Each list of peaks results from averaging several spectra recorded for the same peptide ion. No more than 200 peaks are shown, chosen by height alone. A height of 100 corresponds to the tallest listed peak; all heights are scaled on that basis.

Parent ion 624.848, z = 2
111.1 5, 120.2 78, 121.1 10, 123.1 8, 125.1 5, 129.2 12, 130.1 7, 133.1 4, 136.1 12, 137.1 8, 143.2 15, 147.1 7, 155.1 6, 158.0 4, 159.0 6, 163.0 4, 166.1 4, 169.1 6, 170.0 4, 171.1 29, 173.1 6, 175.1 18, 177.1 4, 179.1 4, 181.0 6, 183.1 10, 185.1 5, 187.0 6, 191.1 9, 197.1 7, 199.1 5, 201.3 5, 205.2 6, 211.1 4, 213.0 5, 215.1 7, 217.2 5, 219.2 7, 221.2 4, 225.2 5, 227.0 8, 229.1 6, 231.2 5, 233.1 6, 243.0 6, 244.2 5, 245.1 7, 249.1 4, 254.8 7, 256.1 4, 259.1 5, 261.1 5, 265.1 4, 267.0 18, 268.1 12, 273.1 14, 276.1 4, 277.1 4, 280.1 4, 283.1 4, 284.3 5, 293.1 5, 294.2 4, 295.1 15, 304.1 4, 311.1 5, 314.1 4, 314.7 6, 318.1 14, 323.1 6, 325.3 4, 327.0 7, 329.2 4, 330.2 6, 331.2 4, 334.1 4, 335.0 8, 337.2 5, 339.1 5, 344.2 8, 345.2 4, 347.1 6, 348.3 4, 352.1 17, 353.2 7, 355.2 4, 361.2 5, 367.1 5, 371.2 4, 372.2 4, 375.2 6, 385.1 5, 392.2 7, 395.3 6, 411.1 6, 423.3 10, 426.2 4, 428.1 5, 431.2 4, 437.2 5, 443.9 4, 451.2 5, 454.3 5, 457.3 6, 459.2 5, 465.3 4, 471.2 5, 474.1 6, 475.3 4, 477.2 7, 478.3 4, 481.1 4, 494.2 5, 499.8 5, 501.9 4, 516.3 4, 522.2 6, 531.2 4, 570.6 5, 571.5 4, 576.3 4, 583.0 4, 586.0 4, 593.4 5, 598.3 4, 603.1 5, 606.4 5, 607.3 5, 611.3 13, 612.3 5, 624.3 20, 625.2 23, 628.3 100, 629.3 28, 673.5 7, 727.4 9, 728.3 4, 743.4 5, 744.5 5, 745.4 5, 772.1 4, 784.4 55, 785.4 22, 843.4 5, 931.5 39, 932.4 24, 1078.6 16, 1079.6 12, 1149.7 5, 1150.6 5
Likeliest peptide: VAFFGVPGLWR
ID confidence: almost certain
Stretches of unproven order: G8-L9
Peak assignments:
ion	m/z
immonium F	120.2
a2	143.2
y1-NH3	158.0
immonium W	159.0
b2	171.1
y1	175.1
b3	318.1
y2-NH3	344.2
y2	361.2
a4	437.2
b4	465.3
b5	522.2
y4	531.2
y5-NH3	611.3
y5-NH3 M+1	612.3
y5	628.3
y5 M+1	629.3
y6	727.4
y6 M+1	728.3
y7	784.4
y7 M+1	785.4
y8	931.5
y8 M+1	932.4
y9	1078.6
y9 M+1	1079.6
y10	1149.7

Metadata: This one is from Zea mays. Frag. method: HCD. MS2 resolution: low (0.5 m/z tolerance).